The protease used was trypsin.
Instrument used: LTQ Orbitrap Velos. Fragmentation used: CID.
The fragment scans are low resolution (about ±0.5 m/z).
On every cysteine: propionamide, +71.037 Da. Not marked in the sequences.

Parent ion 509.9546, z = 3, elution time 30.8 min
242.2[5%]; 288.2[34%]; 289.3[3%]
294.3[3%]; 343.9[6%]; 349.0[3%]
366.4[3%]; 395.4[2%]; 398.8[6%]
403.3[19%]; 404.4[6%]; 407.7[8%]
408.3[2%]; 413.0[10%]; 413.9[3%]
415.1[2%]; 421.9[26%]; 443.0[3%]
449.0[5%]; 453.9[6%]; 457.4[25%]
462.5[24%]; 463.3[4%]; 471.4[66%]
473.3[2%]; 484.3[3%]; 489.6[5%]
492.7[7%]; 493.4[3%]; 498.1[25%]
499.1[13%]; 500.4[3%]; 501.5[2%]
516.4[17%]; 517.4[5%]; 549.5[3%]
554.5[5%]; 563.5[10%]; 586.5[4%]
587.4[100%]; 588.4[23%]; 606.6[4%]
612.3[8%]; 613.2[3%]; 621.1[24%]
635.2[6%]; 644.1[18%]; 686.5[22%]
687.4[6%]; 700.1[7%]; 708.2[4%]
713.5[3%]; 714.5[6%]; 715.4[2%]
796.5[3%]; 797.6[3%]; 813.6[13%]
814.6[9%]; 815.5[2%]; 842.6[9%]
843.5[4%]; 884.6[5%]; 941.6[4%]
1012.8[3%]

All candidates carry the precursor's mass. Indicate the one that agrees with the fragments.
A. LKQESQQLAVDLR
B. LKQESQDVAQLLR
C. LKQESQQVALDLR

C, namely LKQESQQVALDLR. Ion matches (b and y): 17 for A, 13 for B and 22 for C.

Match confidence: 0.99
Ions assigned:
- 242.2: b2
- 288.2: y2
- 343.9: y6 2+
- 403.3: y3
- 404.4: y3 isotope
- 407.7: y7 2+
- 413.0: b7-H2O 2+
- 421.9: b7 2+
- 462.5: b8-H2O 2+
- 471.4: b8 2+
- 498.1: b9-H2O 2+
- 516.4: y4
- 517.4: y4 isotope
- 563.5: b10 2+
- 587.4: y5
- 588.4: y5 isotope
- 621.1: b11 2+
- 644.1: y11 2+
- 686.5: y6
- 687.4: y6 isotope
- 714.5: b6
- 715.4: b6 isotope
- 796.5: y7-H2O
- 842.6: b7
- 843.5: b7 isotope
- 941.6: b8